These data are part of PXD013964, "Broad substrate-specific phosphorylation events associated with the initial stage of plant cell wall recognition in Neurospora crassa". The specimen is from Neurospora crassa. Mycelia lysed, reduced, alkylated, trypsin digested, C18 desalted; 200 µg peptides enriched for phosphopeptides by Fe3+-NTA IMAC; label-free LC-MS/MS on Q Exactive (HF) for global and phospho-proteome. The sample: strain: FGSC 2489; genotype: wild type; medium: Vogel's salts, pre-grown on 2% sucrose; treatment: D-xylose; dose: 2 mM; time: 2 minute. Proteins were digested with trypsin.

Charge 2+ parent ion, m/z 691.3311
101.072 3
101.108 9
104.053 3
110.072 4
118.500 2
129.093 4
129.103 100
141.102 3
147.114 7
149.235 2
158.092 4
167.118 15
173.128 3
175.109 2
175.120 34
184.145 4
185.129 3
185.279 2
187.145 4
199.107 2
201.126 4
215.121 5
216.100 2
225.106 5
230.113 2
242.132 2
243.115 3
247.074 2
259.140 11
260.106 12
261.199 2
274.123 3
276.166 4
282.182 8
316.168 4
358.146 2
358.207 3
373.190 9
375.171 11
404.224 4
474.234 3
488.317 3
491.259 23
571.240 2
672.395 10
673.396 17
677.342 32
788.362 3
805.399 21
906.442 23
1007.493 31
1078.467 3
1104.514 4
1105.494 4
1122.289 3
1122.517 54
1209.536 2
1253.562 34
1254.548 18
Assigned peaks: 175.120 -> y1 +R, 1007.493 -> y8, 1122.517 -> y9 +D, 1253.562 -> y10 +M, 375.171 -> b3 +KMD, 1078.467 -> b9, 158.092 -> y1-NH3, 1104.514 -> y9-H2O, 1105.494 -> y9-NH3, 242.132 -> b2-H2O, 243.115 -> b2-NH3, 358.146 -> b3-NH3, 101.108 -> a1, 104.053 -> imm M
ID: KMDGEPYKEER (fairly confident, 90%)
Elemental formula: C58H92N16O21S
Calculated monoisotopic mass: 1380.6344 Da
Precursor error: +9.6 ppm
Share of listed intensity explained: 33%
Bond coverage: 5 of 10
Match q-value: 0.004
Measured neutral mass: 1380.648 Da